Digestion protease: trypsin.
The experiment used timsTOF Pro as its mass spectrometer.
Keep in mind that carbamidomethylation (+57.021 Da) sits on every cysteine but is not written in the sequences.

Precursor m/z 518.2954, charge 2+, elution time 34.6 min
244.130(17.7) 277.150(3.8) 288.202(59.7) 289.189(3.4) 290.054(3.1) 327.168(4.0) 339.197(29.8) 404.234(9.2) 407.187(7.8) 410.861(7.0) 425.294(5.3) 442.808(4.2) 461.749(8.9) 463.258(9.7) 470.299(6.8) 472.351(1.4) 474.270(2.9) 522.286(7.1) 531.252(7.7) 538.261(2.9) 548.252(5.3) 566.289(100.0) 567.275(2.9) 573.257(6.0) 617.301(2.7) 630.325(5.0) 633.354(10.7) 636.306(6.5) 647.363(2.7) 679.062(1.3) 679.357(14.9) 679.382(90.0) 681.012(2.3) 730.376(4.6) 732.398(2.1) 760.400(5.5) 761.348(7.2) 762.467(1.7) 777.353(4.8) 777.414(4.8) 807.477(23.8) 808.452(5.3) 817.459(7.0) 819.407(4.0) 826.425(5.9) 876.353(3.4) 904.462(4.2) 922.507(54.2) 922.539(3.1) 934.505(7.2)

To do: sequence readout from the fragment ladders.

The precursor m/z of 518.2954 at charge 2+ translates to a neutral mass of 1034.576 Da.

y series, read from the C-terminus, beginning at water plus a proton (19.018):
y2 288.202: +269.184 = a gap, perhaps L/I + R
y4 566.289: +278.087 = a gap, perhaps D + Y, or M + M(+15.99)
y5 679.382: +113.093 = L/I
y6 807.477: +128.095 = K
y7 922.507: +115.030 = D
Last y -> MH+ (whole peptide): 113.08 = L/I

Reading the b ions from the N-terminus, with a proton (1.007) as the start:
b(n) 470.299: +469.292 = an unread stretch
b(n) 633.354: +163.055 = Y
Difference between MH+ less water and the last b ion: 384.22 = an unread stretch

From b 633.354, y 288.202 and the neutral mass: 115.03 = D

Partial sequence: LDKLYD[269.184]. L is written for L/I.

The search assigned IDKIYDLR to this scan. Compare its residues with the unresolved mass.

269.184 Da is LR, whose residues add up to 269.185.
Its calculated mass is 1034.576 Da, and the precursor gives 1034.576.

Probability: 99%
Assignments:
internal-DK	244.130
y2	288.202
b3-H2O	339.197
y6 2+	404.234
y7 2+	461.749
b4	470.299
y4	566.289
b5	633.354
y5	679.382
b6-H2O	730.376
y6	807.477
y7	922.507